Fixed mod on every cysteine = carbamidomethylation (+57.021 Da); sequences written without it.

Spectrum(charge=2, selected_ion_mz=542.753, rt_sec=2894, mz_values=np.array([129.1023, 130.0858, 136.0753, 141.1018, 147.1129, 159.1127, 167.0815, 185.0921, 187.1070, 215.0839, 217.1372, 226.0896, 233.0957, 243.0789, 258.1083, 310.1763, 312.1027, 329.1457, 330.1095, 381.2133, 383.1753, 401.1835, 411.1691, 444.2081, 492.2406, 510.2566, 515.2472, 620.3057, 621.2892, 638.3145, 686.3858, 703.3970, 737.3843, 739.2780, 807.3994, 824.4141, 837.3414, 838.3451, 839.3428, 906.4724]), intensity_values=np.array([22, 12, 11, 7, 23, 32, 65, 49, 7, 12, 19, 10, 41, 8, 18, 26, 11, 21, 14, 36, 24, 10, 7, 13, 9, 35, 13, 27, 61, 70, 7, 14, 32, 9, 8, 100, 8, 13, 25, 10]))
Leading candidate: EMSVQEAYK
Confidence in the match: 0.99
Explained intensity: 66% | Cleavages seen: 7 of 8 | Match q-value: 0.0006 | From protein: Desmoplakin (DSP, P15924) | Protein positions: 2476-2484 | Species: Homo sapiens
Fragment annotation: y1-H2O 129.1023; y1-NH3 130.0858; imm Y 136.0753; y1 147.1129; int. SV-CO 159.1127; int. SV 187.1070; a2 233.0957; b2-H2O 243.0789; int. QE 258.1083; y2 310.1763; int. QEA 329.1457; b3-H2O 330.1095; y3 381.2133; int. SVQE 444.2081; y4-H2O 492.2406; y4 510.2566; y5-H2O 620.3057; y5-NH3 621.2892; y5 638.3145; y6 737.3843; y7 824.4141

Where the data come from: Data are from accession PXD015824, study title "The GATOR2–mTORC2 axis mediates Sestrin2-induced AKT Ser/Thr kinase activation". Organism(s): Homo sapiens. Experimental condition: strain: HepG2; material: cell lysate; extract: anti-Flag pull-down; time: 24 h after adenovirus. Proteins were cut into peptides with trypsin. Data were collected with HCD fragmentation on Orbitrap Fusion.